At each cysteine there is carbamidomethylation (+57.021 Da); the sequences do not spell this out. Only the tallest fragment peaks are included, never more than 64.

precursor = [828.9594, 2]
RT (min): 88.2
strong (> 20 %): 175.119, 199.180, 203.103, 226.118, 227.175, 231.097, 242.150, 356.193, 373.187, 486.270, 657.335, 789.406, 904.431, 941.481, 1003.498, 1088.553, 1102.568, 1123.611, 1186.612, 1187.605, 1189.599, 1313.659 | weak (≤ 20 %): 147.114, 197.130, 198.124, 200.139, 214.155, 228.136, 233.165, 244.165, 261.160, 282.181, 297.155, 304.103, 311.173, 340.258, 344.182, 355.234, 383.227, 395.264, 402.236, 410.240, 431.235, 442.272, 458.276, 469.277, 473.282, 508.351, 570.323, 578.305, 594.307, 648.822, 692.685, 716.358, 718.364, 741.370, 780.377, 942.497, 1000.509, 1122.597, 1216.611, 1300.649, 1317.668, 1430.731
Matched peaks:
mz,ion
175.119,y1
473.282,y4
718.364,y6
789.406,y7
904.431,y8
1003.498,y9
1102.568,y10
1189.599,y11
1317.668,y12
1430.731,y13
227.175,b2
340.258,b3
199.180,a2
355.234,internal-LLQ
Candidates, best first:
- LLLQSVVDANMNALR: very strong
Matched intensity: 32% | Cleavages seen: 10 of 14 | Order not fixed by the main ion series: N10-M11, N12-L14
Apparently also in the isolation window: TELPQFISYFQQR (2+), giving b2 231.097, b3 344.182, y3 431.235, y4 578.305, b6 716.358, y5 741.370, y7 941.481, y8 1088.553, y9 1216.611, y10 1313.659

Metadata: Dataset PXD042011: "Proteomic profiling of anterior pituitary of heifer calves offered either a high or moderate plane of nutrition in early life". The sample is from Bos taurus. Frozen pituitary tissue was bead-homogenised and the protein extracted, then digested with the PreOmics iST kit. Label-free LC-MS/MS used an M-Class UPLC coupled to a Q Exactive HF-X in random order. Proteins were quantified with MaxQuant. Recorded for this sample: material: anterior pituitary; treatment: high plane of nutrition; time: 21 weeks of age. Peptides were produced with trypsin as the protease. Ion dissociation was performed by HCD.